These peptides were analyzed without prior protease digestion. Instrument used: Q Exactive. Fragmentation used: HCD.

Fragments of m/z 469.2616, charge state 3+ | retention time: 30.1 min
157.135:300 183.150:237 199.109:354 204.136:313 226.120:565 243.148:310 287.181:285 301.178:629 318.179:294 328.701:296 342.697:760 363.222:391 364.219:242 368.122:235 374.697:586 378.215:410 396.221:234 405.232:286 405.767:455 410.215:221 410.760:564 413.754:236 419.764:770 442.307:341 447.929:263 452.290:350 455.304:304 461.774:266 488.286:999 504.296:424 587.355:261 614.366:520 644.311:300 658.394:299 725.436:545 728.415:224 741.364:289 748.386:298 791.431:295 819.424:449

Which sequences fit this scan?
ALRYPM(ox)AVGLNKG
ID confidence: very high

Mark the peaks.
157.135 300 a2
183.150 237 ?
199.109 354 ?
204.136 313 y2
226.120 565 ?
243.148 310 ?
287.181 285 ?
301.178 629 b5²⁺
318.179 294 y3
328.701 296 ?
342.697 760 ?
363.222 391 ?
364.219 242 ?
368.122 235 ?
374.697 586 b6²⁺
378.215 410 ?
396.221 234 ?
405.232 286 ?
405.767 455 ?
410.215 221 b7²⁺
410.760 564 ?
413.754 236 ?
419.764 770 ?
442.307 341 ?
447.929 263 parent-CH4SO³⁺
452.290 350 ?
455.304 304 ?
461.774 266 ?
488.286 999 y5
504.296 424 b4
587.355 261 y6
614.366 520 ?
644.311 300 ?
658.394 299 y7
725.436 545 ?
728.415 224 ?
741.364 289 ?
748.386 298 b6
791.431 295 a7
819.424 449 b7

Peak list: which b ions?
b4, b5, b6 and b7.

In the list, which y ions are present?
y2, y3, y5, y6 and y7.